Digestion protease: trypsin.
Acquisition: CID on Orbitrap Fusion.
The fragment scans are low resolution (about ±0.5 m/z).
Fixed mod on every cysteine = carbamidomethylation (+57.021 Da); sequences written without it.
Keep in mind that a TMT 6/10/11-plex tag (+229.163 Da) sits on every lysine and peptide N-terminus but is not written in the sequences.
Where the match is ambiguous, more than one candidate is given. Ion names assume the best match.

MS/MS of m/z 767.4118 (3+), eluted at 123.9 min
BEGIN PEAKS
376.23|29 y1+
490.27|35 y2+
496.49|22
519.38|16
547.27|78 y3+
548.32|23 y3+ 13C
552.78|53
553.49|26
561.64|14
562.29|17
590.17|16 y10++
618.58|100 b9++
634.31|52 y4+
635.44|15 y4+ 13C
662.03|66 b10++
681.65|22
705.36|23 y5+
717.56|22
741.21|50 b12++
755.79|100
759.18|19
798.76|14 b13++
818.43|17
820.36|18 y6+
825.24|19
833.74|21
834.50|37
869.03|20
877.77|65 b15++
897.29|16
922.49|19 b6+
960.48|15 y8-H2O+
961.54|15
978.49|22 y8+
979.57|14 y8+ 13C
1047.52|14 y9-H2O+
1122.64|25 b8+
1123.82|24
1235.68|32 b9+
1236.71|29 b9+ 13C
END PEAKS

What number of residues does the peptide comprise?
Peptide length = 18 residues.

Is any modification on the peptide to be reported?
No modifications to list.

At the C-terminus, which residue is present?
It is lysine (K).

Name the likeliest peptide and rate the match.
EGPVFYSIISGTDASGNK - 0.99

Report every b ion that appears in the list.
b6, b8, b9, b10, b12, b13 and b15.